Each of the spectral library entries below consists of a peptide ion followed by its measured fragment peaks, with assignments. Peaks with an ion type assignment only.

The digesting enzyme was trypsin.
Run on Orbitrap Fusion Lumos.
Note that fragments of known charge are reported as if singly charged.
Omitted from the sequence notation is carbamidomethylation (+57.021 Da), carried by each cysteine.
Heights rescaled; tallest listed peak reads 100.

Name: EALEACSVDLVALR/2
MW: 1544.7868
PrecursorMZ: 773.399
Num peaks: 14
175.12 4 y1+
201.09 27 b2+
243.13 21 internal-LE
296.16 17 b3-H2O+
314.17 19 b3+
359.24 8 y3+
425.20 6 b4-H2O+
571.39 9 y5+
686.42 17 y6+
785.49 18 y7+
872.52 51 y8+
1032.55 78 y9+
1103.59 100 y10+
1232.63 51 y11+
Conf.: almost certain